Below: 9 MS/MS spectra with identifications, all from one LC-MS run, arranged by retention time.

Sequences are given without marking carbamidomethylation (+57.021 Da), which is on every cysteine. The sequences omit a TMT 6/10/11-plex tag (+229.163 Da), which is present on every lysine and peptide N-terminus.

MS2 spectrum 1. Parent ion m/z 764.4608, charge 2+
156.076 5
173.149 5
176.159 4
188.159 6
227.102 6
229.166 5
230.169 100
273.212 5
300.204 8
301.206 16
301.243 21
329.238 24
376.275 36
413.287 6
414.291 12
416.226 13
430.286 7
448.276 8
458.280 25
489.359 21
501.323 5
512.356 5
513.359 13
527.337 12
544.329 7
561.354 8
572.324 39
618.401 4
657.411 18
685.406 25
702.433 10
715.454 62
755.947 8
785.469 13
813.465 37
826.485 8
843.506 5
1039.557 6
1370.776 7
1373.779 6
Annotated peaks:
230.169 → cleaved tag
715.454 → y4
572.324 → b3
813.465 → b5
376.275 → y1
685.406 → b4
458.280 → b2
329.238 → b1
301.243 → a1
489.359 → y2
657.411 → a4
785.469 → a5
755.947 → precursor-NH3++
826.485 → y5-NH3
430.286 → a2
544.329 → a3
1039.557 → b7
227.102 → internal PE
843.506 → y5
618.401 → y3
Assignment: VENLQPEIK
Reliability: 0.99
Monoisotopic mass: 1526.9074 Da; Matched intensity: 75%; Bond coverage: 8 of 8

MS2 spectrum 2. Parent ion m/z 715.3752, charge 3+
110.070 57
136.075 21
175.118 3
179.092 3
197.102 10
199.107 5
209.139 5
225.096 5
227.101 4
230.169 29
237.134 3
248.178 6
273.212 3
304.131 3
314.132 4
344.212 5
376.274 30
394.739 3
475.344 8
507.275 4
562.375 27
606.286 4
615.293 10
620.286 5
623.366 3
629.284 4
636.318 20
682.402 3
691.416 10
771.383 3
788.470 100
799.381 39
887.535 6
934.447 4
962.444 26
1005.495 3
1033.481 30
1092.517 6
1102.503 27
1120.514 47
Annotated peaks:
788.470 → y5
110.070 → H immonium
1120.514 → b7
799.381 → b4
1033.481 → b6
376.274 → y1
230.169 → cleaved tag
1102.503 → b7-H2O
562.375 → y3
962.444 → b5
136.075 → Y immonium
636.318 → b3
691.416 → y4
197.102 → internal SH-CO
475.344 → y2
887.535 → y6
1092.517 → a7
199.107 → internal PE-CO
225.096 → internal SH
620.286 → b8-H2O++
209.139 → internal HV-CO
344.212 → b1
934.447 → a5
629.284 → b8++
507.275 → b2
227.101 → internal PE
314.132 → internal PES
771.383 → a4
237.134 → internal HV
394.739 → y5++
Assignment: NYEYYASHVPESVK
Reliability: 0.99
Monoisotopic mass: 2143.0992 Da; Matched intensity: 93%; Bond coverage: 13 of 13

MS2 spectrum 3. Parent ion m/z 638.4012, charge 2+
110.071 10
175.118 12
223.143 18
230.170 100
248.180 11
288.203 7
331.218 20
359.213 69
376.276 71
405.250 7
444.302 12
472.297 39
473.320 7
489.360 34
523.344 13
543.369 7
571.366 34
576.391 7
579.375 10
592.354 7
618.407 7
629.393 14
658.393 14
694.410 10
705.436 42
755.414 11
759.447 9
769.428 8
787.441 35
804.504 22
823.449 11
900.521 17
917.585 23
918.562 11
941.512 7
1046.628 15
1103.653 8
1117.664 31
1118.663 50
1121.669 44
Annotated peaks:
230.170 → cleaved tag
376.276 → y1
359.213 → b1
705.436 → y4
472.297 → b2
787.441 → b5
571.366 → b3
489.360 → y2
917.585 → y6
804.504 → y5
331.218 → a1
900.521 → b6
658.393 → b4
629.393 → precursor-H2O++
444.302 → a2
759.447 → a5
769.428 → b5-H2O
543.369 → a3
618.407 → y3
Assignment: ELVSELK
Reliability: 0.99
Monoisotopic mass: 1274.7851 Da; Matched intensity: 65%; Bond coverage: 6 of 6

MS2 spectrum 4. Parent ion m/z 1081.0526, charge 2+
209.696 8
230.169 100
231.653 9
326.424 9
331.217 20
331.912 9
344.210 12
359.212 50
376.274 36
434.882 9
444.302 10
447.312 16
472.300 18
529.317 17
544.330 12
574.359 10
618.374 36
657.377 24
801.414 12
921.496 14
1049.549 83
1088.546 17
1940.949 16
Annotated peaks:
230.169 → cleaved tag
359.212 → b1
618.374 → y4
376.274 → y1
657.377 → b4
331.217 → a1
472.300 → b2
529.317 → b3
447.312 → y2
544.330 → y3-NH3
444.302 → a2
Assignment: ELGQGSFGM[Oxidation]VYEGNAK
Reliability: 0.90
Monoisotopic mass: 2160.0927 Da; Matched intensity: 62%; Bond coverage: 7 of 15

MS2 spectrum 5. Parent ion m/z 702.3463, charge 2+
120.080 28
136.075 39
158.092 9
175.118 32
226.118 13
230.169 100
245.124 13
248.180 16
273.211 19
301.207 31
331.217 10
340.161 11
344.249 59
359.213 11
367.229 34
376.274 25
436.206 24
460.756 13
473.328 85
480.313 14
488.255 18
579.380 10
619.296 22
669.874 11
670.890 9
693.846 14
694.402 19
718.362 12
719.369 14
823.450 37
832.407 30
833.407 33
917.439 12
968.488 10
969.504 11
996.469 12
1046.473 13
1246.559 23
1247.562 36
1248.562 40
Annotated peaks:
230.169 → cleaved tag
136.075 → Y immonium
175.118 → y1
832.407 → b5
120.080 → F immonium
619.296 → b3
488.255 → b2
245.124 → y2-NH3
718.362 → b4
359.213 → b1
331.217 → a1
158.092 → y1-NH3
Assignment: EEMVNYFSR
Reliability: 0.99
Monoisotopic mass: 1402.6754 Da; Matched intensity: 33%; Bond coverage: 6 of 8

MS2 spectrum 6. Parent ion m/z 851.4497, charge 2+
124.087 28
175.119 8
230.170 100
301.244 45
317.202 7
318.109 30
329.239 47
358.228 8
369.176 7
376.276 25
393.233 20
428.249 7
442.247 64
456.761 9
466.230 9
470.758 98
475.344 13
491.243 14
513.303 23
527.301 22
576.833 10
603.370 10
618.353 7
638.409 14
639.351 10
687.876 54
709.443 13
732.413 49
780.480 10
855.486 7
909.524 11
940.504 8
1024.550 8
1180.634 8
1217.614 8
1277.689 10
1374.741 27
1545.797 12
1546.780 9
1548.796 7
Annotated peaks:
230.170 → cleaved tag
491.243 → y4
358.228 → b1
175.119 → y1
855.486 → b6
Assignment: QQAANLLQDMGQR
Reliability: 0.85
Monoisotopic mass: 1700.8831 Da; Matched intensity: 16%; Bond coverage: 4 of 12

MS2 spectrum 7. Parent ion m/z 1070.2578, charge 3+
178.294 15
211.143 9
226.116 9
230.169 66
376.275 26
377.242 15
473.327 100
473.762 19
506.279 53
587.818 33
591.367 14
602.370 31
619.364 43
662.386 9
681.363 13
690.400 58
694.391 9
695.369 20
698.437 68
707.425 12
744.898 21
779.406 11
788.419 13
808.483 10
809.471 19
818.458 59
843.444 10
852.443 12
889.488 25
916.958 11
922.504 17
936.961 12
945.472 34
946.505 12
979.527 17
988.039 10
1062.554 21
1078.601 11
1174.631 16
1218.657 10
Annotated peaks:
473.327 → y2
698.437 → y4
230.169 → cleaved tag
945.472 → b13++
587.818 → b6++
376.275 → y1
744.898 → b9++
695.369 → b8++
809.471 → y5-NH3
473.762 → b4++
1174.631 → b6
788.419 → b10++
936.961 → b13-NH3++
852.443 → b11++
779.406 → b10-H2O++
916.958 → b12++
843.444 → b11-H2O++
226.116 → internal QP
211.143 → internal PL
Assignment: EDKDLDSQVSQEGLGPLLQPQPK
Reliability: 0.99
Monoisotopic mass: 3207.7596 Da; Matched intensity: 52%; Bond coverage: 11 of 22

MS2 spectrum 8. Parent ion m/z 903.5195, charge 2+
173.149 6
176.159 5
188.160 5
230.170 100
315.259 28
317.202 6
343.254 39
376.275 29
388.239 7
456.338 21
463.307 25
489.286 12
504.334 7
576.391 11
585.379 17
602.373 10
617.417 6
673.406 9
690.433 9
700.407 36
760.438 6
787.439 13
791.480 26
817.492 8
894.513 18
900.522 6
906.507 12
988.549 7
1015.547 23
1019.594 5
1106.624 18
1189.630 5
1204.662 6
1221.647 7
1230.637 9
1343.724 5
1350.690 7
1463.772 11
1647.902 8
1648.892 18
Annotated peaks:
230.170 → cleaved tag
343.254 → b1
700.407 → b4
376.275 → y1
315.259 → a1
791.480 → y5
463.307 → y2
1015.547 → b7
456.338 → b2
894.513 → precursor-H2O++
1106.624 → y8
585.379 → b3
787.439 → b5
906.507 → y6
1463.772 → y11
576.391 → y3
673.406 → y4-NH3
1230.637 → b9
690.433 → y4
1221.647 → y9
1350.690 → y10
900.522 → b6
1019.594 → y7
1343.724 → b10
Assignment: ILEDSLDTNLSK
Reliability: 0.99
Monoisotopic mass: 1805.0188 Da; Matched intensity: 80%; Bond coverage: 11 of 11
Probable second peptide in the scan: SATLASIDAELQK (2+), giving b2 388.239, b3 489.286, y2 504.334, b4 602.373, y3 617.417, b6 760.438, y5 817.492, b8 988.549

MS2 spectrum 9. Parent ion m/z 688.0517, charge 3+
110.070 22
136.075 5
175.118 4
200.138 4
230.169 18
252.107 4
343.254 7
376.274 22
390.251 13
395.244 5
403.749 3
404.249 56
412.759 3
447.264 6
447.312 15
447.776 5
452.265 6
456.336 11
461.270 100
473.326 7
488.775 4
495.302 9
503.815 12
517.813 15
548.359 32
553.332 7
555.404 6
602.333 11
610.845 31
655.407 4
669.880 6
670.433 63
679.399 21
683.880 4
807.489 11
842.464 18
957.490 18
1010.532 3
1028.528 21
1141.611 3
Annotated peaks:
461.270 → b6++
670.433 → b4
404.249 → b5++
548.359 → y3
610.845 → b9++
110.070 → H immonium
376.274 → y1
679.399 → y4
1028.528 → y7
842.464 → y5
230.169 → cleaved tag
957.490 → y6
517.813 → b7++
447.312 → y2
602.333 → b9-NH3++
456.336 → b2
807.489 → b5
343.254 → b1
553.332 → b8++
555.404 → b3
452.265 → b6-H2O++
136.075 → Y immonium
395.244 → b5-H2O++
252.107 → internal HN
1141.611 → y8
Assignment: LIVDHNIADYMTAK
Reliability: 0.99
Monoisotopic mass: 2061.1334 Da; Matched intensity: 86%; Bond coverage: 13 of 13

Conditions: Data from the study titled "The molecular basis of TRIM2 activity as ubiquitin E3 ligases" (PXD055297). Species listed for the study: Homo sapiens and Mus musculus. Sample conditions: method: TMT isobaric labelling, high pH reversed-phase fractionation, nanoLC-MS/MS DDA; fraction: fraction 11. Proteins were digested with trypsin. Precursor fragmentation: HCD.